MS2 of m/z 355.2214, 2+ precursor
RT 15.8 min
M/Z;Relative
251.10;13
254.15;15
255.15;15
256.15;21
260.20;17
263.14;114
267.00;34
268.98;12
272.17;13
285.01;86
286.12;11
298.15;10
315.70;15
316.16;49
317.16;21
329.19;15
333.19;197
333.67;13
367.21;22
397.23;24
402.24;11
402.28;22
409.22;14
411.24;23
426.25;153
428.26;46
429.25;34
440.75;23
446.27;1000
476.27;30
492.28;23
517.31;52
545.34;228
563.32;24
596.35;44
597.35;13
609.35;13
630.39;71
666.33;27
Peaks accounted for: 272.17 y2, 329.19 y3, 409.22 y4-NH3, 426.25 y4, 517.31 b6-H2O, 596.35 y6
Shortlist:
1. LGLPGPR | fairly high, 90%
Mods: none | Formula: C32H56N10O8 | Monoisotopic mass: 708.4283 Da | Precursor error: -0.0 ppm | Matched intensity: 11% | Cleavages seen: 4 of 6 | Residues whose order the peaks leave open: G2-L3, P6-R7

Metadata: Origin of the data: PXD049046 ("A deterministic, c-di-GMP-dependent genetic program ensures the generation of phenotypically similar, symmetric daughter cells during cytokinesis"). The sample was obtained from Myxococcus xanthus. Conditions of this sample: material: cells; treatment: biotin 100 µM and cephalexin 35 µg/ml; time: 4 h; medium: 1% CTT liquid medium; extract: streptavidin enrichment of biotinylated proteins, on-bead tryptic digest. Cleaved with trypsin. Which instrument and fragmentation? Orbitrap Exploris 480 and HCD.